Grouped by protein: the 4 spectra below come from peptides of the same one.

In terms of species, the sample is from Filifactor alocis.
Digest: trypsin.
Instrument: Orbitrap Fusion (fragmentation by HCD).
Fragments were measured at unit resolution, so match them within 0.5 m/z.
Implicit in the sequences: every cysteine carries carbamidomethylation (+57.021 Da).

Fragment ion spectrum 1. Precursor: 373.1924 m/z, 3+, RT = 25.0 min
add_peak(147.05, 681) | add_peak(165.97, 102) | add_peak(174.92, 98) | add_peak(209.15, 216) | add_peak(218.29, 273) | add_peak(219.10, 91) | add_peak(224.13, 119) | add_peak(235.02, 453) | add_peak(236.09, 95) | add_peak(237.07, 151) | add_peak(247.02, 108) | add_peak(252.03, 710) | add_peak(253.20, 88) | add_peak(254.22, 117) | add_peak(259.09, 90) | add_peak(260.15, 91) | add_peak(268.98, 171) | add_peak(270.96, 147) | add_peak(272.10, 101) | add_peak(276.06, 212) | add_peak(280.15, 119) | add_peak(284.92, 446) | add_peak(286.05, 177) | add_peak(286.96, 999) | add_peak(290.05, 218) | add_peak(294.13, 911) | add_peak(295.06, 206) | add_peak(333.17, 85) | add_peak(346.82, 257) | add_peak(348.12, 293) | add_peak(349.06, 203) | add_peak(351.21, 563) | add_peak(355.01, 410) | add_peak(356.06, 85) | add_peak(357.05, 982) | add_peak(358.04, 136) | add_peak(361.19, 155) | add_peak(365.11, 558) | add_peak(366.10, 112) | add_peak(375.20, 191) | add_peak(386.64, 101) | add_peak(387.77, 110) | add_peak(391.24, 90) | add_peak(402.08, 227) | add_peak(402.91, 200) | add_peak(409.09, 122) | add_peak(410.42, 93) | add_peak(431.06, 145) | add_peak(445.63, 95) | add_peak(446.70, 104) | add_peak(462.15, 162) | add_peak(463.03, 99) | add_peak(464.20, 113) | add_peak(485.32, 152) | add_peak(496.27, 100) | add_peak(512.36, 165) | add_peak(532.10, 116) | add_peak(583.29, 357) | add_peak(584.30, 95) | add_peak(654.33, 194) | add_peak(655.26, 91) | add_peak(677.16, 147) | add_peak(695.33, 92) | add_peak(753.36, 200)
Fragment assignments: 147.05 y1, 294.13 y2, 348.12 b3-NH3, 355.01 b7²⁺, 365.11 b3, 366.10 b3 isotope, 409.09 y3, 445.63 y8²⁺, 464.20 b4, 496.27 y4, 583.29 y5, 584.30 y5 isotope, 654.33 y6, 655.26 y6 isotope, 753.36 y7
Best hit: LNHVASSDFK (prob. 99%)

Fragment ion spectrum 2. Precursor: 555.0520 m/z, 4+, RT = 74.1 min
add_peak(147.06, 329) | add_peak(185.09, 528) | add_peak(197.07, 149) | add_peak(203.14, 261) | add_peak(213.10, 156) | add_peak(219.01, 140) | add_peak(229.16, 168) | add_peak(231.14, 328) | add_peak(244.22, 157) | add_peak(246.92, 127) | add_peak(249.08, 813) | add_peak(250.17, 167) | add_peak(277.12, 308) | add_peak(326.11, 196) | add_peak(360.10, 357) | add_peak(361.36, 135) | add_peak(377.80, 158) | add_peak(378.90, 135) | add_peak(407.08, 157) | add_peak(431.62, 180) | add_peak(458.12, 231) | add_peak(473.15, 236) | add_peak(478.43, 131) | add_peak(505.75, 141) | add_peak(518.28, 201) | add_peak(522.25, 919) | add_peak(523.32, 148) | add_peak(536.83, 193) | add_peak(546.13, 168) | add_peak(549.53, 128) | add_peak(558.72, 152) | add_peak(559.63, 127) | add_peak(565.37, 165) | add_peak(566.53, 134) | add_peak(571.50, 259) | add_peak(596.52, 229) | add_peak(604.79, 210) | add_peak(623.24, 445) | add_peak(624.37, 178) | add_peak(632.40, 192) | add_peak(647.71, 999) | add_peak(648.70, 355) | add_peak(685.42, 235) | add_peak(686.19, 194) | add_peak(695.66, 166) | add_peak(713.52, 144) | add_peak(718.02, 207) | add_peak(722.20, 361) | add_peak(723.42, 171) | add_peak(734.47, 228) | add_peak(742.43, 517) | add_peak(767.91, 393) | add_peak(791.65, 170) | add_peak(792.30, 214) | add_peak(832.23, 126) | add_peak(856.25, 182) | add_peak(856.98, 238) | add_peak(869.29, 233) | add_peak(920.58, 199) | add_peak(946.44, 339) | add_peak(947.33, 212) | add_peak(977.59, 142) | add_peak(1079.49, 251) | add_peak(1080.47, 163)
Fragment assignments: 147.06 y1, 244.22 y2, 249.08 a2, 277.12 b2, 360.10 b3-H2O, 407.08 y3, 505.75 b8²⁺, 522.25 y4, 523.32 y4 isotope, 604.79 y10²⁺, 623.24 y5, 624.37 y5 isotope, 647.71 y16³⁺, 722.20 y6, 791.65 y13²⁺, 856.25 y14²⁺, 869.29 y7, 920.58 y15²⁺, 1079.49 y9, 1080.47 y9 isotope
Best hit: YLTEEVFKKPLFVTDYPK (prob. 99%)

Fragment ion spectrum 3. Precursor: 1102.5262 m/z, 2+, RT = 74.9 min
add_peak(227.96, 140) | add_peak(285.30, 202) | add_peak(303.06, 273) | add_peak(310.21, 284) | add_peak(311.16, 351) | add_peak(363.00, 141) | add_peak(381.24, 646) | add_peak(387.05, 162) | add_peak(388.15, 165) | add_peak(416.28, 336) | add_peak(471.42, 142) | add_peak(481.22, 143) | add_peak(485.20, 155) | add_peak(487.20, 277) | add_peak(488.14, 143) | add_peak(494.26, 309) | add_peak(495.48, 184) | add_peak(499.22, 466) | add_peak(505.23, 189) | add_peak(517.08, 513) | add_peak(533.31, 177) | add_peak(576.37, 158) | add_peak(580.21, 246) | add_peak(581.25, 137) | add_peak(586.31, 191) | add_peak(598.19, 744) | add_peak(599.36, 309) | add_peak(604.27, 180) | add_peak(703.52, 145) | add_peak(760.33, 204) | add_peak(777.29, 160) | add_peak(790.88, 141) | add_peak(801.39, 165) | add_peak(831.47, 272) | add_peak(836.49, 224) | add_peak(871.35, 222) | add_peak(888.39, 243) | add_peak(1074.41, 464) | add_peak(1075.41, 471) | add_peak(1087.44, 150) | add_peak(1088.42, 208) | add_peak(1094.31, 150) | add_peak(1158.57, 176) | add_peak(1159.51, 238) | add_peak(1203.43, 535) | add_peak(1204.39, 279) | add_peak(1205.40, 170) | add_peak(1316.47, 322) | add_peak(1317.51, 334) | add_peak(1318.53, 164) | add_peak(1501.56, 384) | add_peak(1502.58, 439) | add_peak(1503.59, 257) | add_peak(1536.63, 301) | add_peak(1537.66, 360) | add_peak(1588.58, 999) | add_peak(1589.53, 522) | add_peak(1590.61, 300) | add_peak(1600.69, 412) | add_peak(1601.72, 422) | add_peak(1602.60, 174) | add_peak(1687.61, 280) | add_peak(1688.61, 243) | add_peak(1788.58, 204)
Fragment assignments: 303.06 b3, 310.21 y2, 363.00 y3-H2O, 381.24 y3, 388.15 a4, 416.28 b4, 494.26 y4, 499.22 b5-H2O, 517.08 b5, 598.19 b6-H2O, 599.36 b6-H2O isotope, 760.33 b8, 871.35 b9-NH3, 888.39 y7 or b9, 1074.41 y9, 1159.51 a12, 1203.43 y10, 1204.39 y10 isotope, 1316.47 y11, 1317.51 y11 isotope, 1501.56 y13, 1502.58 y13 isotope, 1588.58 y14, 1589.53 y14 isotope, 1687.61 y15, 1688.61 y15 isotope, 1788.58 y16
Best hit: STNLTVSGQLEGECYALAYK (prob. 99%)

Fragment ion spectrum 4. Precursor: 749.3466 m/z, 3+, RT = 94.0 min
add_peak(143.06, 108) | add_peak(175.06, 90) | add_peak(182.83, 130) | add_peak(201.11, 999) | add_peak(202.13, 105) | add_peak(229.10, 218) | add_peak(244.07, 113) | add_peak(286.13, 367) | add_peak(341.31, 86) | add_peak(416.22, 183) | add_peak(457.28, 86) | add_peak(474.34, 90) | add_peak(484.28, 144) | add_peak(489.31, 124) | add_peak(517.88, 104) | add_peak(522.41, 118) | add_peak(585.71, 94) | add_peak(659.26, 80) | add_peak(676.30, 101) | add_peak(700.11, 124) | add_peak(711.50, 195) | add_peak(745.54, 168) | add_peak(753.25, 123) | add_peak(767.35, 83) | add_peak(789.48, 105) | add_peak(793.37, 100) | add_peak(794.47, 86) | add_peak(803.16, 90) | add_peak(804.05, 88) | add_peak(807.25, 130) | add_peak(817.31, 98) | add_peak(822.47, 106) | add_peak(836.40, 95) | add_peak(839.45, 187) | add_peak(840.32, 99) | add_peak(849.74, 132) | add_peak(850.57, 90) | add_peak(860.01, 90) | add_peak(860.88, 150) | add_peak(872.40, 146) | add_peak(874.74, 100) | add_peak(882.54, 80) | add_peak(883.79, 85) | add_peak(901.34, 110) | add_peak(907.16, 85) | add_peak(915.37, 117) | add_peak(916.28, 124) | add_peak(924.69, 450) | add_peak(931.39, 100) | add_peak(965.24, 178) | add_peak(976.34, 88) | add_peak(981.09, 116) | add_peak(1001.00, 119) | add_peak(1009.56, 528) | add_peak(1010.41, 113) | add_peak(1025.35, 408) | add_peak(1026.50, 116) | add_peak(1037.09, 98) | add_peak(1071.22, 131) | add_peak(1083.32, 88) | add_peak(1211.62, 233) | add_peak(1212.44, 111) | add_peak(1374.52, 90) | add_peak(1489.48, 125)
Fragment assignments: 201.11 a2, 229.10 b2, 286.13 b3, 416.22 y3, 676.30 y5, 745.54 y10²⁺, 803.16 y11²⁺, 839.45 y6, 840.32 y6 isotope, 872.40 b8, 924.69 y13²⁺, 981.09 y14²⁺, 1009.56 y15²⁺, 1025.35 y7, 1026.50 y7 isotope, 1211.62 y8, 1212.44 y8 isotope, 1374.52 y9
Best hit: DIGLNEDDYWWYMELRK (prob. 99%)

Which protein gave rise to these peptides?
Asparagine--tRNA ligase (asnS, D6GRZ9).

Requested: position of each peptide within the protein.
STNLTVSGQLEGECYALAYK (208-227), LNHVASSDFK (303-312), YLTEEVFKKPLFVTDYPK (347-364), DIGLNEDDYWWYMELRK (412-428).

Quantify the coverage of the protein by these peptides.
65 out of 469 residues (14%).